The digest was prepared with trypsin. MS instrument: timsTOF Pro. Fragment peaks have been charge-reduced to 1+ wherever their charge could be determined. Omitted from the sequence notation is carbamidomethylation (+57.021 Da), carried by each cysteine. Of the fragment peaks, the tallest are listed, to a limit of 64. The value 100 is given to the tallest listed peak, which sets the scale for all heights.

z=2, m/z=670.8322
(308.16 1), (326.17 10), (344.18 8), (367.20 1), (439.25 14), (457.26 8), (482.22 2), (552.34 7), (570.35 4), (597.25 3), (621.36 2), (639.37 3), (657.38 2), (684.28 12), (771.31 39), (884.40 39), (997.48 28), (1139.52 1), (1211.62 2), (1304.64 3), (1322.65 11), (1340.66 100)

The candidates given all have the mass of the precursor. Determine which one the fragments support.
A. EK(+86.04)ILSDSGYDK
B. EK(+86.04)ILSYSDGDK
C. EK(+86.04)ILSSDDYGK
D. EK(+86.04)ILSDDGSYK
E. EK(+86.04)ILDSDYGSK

Best fit: C
Matched ions (b and y): 10 for A, 9 for B, 12 for C, 9 for D and 7 for E.

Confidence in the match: fairly confident, 90%
Matched peaks: 326.17 b2-H2O, 344.18 b2, 367.20 y3, 439.25 b3-H2O, 457.26 b3, 482.22 y4, 552.34 b4-H2O, 570.35 b4, 597.25 y5, 639.37 b5-H2O, 657.38 b5, 684.28 y6, 771.31 y7, 884.40 y8, 997.48 y9, 1211.62 y10, 1340.66 p